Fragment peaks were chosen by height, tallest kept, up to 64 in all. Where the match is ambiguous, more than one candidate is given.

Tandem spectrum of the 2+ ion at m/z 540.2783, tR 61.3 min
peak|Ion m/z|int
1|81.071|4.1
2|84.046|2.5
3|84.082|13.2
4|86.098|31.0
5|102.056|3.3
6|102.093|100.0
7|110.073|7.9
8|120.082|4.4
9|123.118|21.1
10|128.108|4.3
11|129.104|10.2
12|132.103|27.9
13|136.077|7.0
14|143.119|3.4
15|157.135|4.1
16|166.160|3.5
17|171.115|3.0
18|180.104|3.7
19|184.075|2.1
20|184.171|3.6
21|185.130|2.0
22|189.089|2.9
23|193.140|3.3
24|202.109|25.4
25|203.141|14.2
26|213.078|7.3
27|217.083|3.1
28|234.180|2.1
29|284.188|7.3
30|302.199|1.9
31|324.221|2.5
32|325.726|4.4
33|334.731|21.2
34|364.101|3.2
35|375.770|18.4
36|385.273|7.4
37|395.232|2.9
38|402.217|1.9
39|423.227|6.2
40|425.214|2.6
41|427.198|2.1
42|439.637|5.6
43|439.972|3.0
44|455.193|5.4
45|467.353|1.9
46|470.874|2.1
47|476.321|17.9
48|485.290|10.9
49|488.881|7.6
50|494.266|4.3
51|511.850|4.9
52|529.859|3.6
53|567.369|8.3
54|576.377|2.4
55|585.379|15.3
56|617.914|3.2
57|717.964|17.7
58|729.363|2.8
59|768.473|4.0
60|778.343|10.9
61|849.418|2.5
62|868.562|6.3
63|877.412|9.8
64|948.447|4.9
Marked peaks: [(86.10, "imm. L/I"), (132.10, "y_1+"), (203.14, "y_2+"), (778.34, "b_7+"), (877.41, "b_8+"), (110.07, "imm. H"), (423.23, "int(PPEV)"), (455.19, "b_4+"), (948.45, "b_9+"), (494.27, "int(PPEVA)"), (102.06, "imm. E"), (217.08, "b_2+"), (189.09, "a_2+"), (84.05, "imm. E-H2O"), (849.42, "a_8+"), (427.20, "a_4+"), (185.13, "y_2-H2O+")]
Candidate: SETHPPEVAL [0.99]
Mods: none
Calculated mass: 1078.5295 Da
Matched intensity: 25%
Bond coverage: 5 of 9
Source protein: Developmental pluripotency-associated protein 4 (DPPA4, Q7L190)
Position in protein: 161-170
Order not fixed by the main ion series: S1-E2, T3-H4, P5-E7

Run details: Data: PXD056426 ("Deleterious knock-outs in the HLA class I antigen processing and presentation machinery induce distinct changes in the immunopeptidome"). The sample material stems from Homo sapiens. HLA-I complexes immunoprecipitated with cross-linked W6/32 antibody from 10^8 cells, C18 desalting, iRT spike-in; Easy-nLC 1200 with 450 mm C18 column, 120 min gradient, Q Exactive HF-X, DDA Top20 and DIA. Sample details: strain: HAP1; material: cultured cells; extract: HLA class I immunopeptides (W6/32 immunoprecipitation). Enzyme field: none; sample not digested. Note that fragmentation was by HCD.